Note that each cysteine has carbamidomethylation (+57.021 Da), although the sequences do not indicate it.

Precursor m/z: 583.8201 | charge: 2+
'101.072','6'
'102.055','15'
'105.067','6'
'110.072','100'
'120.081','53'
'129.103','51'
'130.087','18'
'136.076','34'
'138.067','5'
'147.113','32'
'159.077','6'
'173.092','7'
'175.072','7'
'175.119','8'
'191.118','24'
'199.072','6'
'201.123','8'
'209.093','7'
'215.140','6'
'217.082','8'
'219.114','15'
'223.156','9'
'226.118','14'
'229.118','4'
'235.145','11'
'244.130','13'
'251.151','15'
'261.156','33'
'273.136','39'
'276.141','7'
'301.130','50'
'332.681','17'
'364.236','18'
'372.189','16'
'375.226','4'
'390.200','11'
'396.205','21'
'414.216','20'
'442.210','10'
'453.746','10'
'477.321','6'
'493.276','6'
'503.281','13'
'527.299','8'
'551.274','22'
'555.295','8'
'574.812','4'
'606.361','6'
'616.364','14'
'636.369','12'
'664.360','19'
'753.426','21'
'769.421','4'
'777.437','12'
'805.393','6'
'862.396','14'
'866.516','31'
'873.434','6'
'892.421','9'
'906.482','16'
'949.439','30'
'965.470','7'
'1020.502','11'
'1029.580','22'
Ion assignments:
102.055,immonium E
110.072,immonium H
129.103,y1-H2O
130.087,y1-NH3
136.076,immonium Y
147.113,y1
223.156,int. LH-CO
244.130,y2-NH3
251.151,int. LH
261.156,y2
273.136,a2
276.141,b4++
301.130,b2
332.681,b5++
364.236,int. LHL
372.189,y3-H2O
390.200,y3
396.205,b3-H2O
414.216,b3
453.746,b7++
477.321,int. LHLI
493.276,int. HLIE
503.281,y4
527.299,int. YLHL
551.274,b4
574.812,precursor-H2O++
616.364,y5
664.360,b5
753.426,y6
777.437,b6
866.516,y7
906.482,b7
1029.580,y8
Peptide call: HYLHLIENK - fair, 70%; HYLHIIENK - speculative, 30%
The sequence fits with Ile and with Leu.
Observed mass: 1165.626 Da

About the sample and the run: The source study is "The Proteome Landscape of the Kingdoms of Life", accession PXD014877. Proteolysis was carried out with trypsin. Which instrument and fragmentation? Q Exactive and HCD.